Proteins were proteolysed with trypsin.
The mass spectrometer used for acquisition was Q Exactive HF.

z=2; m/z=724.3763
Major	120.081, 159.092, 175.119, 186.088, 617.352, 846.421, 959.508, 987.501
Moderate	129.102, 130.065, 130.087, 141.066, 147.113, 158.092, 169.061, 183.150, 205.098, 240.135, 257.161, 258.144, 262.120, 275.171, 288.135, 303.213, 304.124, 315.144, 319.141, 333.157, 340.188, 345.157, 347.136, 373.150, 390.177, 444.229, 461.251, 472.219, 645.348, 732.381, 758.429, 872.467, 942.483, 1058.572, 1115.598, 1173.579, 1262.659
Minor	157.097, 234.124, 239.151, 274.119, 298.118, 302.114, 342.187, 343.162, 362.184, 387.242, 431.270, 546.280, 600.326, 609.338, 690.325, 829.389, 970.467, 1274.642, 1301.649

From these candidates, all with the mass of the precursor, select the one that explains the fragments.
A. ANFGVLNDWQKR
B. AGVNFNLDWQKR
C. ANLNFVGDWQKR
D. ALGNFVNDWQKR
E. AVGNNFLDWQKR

A, sequence ANFGVLNDWQKR.

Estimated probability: 99%
Fragment annotation:
120.081: immonium F
129.102: internal GV-CO
157.097: internal GV
158.092: a2
159.092: immonium W
169.061: b2-NH3
175.119: y1
186.088: b2
205.098: internal FG
234.124: internal NF-CO
257.161: internal QK
262.120: internal NF
274.119: internal DW-CO
302.114: internal DW
303.213: y2
315.144: b3-H2O
319.141: internal NFG
333.157: b3
343.162: internal LND
362.184: a4
373.150: b4-NH3
390.177: b4
431.270: y3
472.219: b5-NH3
600.326: y4-NH3
617.352: y4
732.381: y5
829.389: y6-NH3
846.421: y6
942.483: y7-NH3
959.508: y7
1058.572: y8
1115.598: y9
1262.659: y10